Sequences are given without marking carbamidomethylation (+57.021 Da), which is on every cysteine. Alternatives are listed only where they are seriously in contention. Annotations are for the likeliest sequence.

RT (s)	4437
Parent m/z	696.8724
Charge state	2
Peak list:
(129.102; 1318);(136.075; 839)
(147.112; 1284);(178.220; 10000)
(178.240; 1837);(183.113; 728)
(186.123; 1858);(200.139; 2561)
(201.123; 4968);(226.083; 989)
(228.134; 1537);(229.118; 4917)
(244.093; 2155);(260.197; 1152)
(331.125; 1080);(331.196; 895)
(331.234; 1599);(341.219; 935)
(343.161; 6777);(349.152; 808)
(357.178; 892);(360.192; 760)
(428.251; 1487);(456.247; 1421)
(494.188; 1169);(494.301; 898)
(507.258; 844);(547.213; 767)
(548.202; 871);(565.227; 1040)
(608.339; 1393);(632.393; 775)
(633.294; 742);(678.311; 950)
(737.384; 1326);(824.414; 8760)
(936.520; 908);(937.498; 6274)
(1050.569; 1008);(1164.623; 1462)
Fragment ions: 824.414 is y7, 343.161 is b3, 937.498 is y8, 201.123 is a2, 229.118 is b2, 200.139 is int(NL-CO), 244.093 is int(EN), 331.234 is y3, 228.134 is int(NL), 428.251 is a4, 1164.623 is y10, 456.247 is b4, 608.339 is y5, 737.384 is y6, 129.102 is y1-H2O, 147.112 is y1, 494.188 is int(SENY), 260.197 is y2, 331.125 is int(SEN), 226.083 is int(EN-H2O), 341.219 is int(NLI), 494.301 is y4, 357.178 is int(ENL), 136.075 is imm(Y), 349.152 is int(NYA), 360.192 is y6-H2O++
Proposed peptides:
#1 VENLISENYALK (confidence 0.99)
Mods: none; Theoretical neutral mass: 1391.7296 Da; Error: +0.4 ppm; Bond coverage: 10 of 11; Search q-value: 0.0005; Precursor neutral mass: 1391.730 Da; Specificity: one end was not made by the enzyme

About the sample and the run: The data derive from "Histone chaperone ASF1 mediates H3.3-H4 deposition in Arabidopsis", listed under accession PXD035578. This one is from Arabidopsis thaliana. Recorded for this sample: strain: Col-0; method: IP-MS, 140 min gradient, Orbitrap. Protease used: trypsin. These are HCD spectra.